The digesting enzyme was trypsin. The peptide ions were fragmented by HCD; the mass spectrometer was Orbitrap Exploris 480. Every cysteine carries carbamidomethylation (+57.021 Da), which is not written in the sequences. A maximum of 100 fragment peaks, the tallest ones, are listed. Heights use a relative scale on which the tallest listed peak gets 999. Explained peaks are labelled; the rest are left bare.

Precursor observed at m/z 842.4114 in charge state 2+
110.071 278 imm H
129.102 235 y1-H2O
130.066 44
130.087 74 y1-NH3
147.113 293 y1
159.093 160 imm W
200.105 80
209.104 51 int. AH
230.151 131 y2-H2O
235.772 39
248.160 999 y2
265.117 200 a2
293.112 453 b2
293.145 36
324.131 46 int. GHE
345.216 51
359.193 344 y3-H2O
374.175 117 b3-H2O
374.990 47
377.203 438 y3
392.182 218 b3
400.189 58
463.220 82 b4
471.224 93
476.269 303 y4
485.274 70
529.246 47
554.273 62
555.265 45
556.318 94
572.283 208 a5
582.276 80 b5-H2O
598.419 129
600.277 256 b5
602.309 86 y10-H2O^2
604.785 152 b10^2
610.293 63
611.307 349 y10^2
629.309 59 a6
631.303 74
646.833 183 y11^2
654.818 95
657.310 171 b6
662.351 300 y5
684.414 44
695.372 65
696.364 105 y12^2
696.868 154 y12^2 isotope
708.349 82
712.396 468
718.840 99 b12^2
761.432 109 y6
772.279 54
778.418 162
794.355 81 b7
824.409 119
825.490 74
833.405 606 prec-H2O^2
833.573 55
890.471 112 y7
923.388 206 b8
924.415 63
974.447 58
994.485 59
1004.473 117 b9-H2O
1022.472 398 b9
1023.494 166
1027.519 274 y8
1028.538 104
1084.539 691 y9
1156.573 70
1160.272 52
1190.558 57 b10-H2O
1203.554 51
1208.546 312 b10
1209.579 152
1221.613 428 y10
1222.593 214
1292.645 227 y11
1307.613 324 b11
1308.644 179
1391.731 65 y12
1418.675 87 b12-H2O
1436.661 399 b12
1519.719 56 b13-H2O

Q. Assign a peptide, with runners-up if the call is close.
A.
#1 EYVAHGHEVWVETK | 99%

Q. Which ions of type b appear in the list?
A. b2, b3, b4, b5, b6, b7, b8, b9, b10, b11 and b12.

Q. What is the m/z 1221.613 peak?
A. m/z 1221.613 is labelled y10, which refers to the last 10 residues (HGHEVWVETK), charge 1+.